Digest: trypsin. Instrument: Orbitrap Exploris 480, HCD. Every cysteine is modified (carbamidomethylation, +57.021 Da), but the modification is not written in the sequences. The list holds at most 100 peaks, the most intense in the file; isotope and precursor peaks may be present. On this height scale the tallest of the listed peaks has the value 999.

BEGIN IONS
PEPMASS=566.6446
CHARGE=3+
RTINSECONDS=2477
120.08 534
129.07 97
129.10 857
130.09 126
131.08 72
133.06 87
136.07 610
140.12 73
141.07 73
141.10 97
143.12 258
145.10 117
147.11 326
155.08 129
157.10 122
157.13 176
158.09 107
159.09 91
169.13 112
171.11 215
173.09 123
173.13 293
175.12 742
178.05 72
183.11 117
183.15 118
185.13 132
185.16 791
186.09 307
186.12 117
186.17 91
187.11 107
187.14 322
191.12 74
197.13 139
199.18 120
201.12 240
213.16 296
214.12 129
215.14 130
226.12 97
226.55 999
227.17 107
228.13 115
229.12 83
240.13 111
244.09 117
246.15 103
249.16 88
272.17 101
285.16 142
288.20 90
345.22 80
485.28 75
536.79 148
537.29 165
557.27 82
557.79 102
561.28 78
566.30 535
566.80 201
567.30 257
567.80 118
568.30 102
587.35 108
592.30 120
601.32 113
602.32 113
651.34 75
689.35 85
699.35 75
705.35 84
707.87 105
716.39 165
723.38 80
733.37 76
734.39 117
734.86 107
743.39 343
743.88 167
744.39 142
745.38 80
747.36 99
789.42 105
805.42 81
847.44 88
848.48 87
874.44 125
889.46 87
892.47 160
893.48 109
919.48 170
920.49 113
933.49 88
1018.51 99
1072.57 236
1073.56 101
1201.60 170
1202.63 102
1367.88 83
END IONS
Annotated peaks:
- y1, 175.12
- y2, 288.20
- y3, 345.22
- y5, 587.35
- y6, 716.39
- y10, 1072.57
- y10(2+), 536.79
- y11, 1201.60
- y11(2+), 601.32
- y13(2+), 707.87
- y14(2+), 743.39
- b2, 213.16
- y1-NH3, 158.09
- y11-H2O(2+), 592.30
- y13-NH3(2+), 699.35
- y14-H2O(2+), 734.39
- y14-NH3(2+), 734.86
- b8-NH3, 723.38
- a2, 185.16
- internal EGG, 244.09
- internal VAN, 285.16
- a2 M+1, 186.17
- y10 M+1, 1073.56
Leading candidate: LVANVEGGNKELEGLR, almost certain, 99%
Calculated monoisotopic mass: 1696.9108 Da
Precursor mass error: +0.7 ppm
Intensity explained: 26%
Bond coverage: 9 of 15
Observed mass: 1696.912 Da
Order taken from the database: L1-V2, N4-V5, G7-K10, L12-E13